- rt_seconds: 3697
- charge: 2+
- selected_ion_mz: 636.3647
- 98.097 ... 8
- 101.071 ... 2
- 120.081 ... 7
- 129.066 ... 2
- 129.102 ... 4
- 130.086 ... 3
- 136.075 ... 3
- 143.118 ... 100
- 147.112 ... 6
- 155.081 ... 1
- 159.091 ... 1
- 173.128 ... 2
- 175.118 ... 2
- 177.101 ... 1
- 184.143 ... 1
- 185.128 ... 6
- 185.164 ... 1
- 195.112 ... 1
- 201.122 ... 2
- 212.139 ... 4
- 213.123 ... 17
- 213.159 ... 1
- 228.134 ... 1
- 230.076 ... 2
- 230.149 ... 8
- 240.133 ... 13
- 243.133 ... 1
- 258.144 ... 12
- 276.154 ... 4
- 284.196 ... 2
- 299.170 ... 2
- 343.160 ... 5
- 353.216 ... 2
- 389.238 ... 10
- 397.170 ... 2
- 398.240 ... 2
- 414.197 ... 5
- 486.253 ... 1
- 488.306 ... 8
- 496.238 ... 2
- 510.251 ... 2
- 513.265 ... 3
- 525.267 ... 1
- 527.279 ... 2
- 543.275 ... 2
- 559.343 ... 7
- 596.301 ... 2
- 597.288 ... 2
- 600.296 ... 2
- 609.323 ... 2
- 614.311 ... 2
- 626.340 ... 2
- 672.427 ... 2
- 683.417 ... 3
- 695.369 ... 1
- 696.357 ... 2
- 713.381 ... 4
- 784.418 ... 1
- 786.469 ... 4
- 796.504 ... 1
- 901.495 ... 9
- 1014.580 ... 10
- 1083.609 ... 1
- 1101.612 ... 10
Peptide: [Carbamidomethyl]-LSLDNLAVLEK
Probability: 0.85
Competing matches: something unlisted - 0.15
Theoretical neutral mass: 1270.7133 Da
Precursor error: +1.2 ppm
Share of listed intensity explained: 77%
Cleavages seen: 10 of 10
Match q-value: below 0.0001
Taxon: Phaeodactylum tricornutum
Measured neutral mass: 1270.715 Da
Order not shown by the fragments: none
Fragment assignments: 143.118 (a1), 240.133 (b2-H2O), 258.144 (b2), 1101.612 (y10), 389.238 (y3), 1014.580 (y9), 901.495 (y8), 488.306 (y4), 230.149 (a2), 559.343 (y5), 185.128 (int. LA), 147.112 (y1), 414.197 (int. DNLA), 343.160 (int. LDN), 786.469 (y7), 713.381 (b6), 276.154 (y2), 129.102 (y1-H2O), 130.086 (y1-NH3), 353.216 (b3-H2O), 672.427 (y6), 299.170 (int. NLA), 696.357 (b6-NH3), 398.240 (int. NLAV), 284.196 (int. LAV), 230.076 (int. DN), 201.122 (int. SL), 600.296 (b5), 173.128 (int. SL-CO), 185.164 (int. VL-CO), 486.253 (b4), 228.134 (int. NL), 1083.609 (y10-H2O), 243.133 (int. LE), 784.418 (b7), 213.159 (int. VL), 695.369 (b6-H2O)

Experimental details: The material is from Phaeodactylum tricornutum. The sample: material: cells. Peptides were produced with trypsin as the protease. Measurements were performed with Q Exactive Plus as the instrument.